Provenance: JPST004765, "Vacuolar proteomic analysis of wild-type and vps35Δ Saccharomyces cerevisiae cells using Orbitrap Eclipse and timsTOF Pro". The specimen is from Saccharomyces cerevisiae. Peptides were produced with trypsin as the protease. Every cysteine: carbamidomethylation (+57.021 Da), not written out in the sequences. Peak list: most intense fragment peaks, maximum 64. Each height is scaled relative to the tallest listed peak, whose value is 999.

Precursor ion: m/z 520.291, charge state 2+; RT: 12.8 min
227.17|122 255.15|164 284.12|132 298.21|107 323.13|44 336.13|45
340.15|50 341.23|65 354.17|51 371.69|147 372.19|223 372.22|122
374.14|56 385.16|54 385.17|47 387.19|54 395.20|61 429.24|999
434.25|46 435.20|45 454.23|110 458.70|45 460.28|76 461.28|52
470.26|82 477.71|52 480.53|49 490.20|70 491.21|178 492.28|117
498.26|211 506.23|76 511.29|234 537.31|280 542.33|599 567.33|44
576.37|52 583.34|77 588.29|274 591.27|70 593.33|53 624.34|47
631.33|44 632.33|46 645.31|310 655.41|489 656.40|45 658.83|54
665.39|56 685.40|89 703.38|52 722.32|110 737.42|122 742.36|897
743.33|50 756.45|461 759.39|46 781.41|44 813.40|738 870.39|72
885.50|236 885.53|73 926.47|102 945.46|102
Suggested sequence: IIAPGNAMPR
Confidence: very high
Modified residues: none
Calculated monoisotopic mass: 1038.5644 Da
Share of listed intensity explained: 31%
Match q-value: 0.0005
Protein: Vacuolar basic amino acid transporter VSB1 (VSB1, P53273)
Position in protein: 968-977
Organism: Saccharomyces cerevisiae
Marked peaks:
m/z 742.36: y7
m/z 813.40: y8
m/z 645.31: y6
m/z 588.29: y5
m/z 511.29: parent-H2O++
m/z 255.15: y2-NH3
m/z 371.69: y7++
m/z 227.17: b2
m/z 298.21: b3